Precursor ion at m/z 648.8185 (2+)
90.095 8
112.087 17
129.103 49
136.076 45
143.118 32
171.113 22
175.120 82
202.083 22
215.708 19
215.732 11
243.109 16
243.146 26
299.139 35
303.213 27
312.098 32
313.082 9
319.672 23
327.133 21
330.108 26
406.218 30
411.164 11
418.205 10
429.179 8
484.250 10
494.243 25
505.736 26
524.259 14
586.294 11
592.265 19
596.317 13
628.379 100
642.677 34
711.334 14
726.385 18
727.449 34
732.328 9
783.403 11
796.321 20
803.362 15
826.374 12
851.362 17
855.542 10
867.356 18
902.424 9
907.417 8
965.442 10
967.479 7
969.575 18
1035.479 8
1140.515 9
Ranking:
1) SNIRDSSFQSR, 99%
PTMs: none | Molecular formula: C52H85N19O20 | Monoisotopic mass: 1295.6218 Da | Explained intensity: 17% | Protein's organism: Mus musculus | Neutral mass: 1295.622 Da
Fragment ions: 112.09 [R-NH3 immonium]; 175.12 [y1+]; 202.08 [b2+]; 586.29 [b5+]; 711.33 [y6+]; 826.37 [y7+]; 907.42 [b8+]; 965.44 [y8-NH3+]; 1035.48 [b9+]

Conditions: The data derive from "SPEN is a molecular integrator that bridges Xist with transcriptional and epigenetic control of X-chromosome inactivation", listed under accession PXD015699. Sample origin: Mus musculus. Sample conditions: material: nuclear extract; extract: GFP-trap immunoprecipitate. Protein digestion was performed with trypsin. Fragmentation by HCD; spectra measured on Q Exactive HF-X.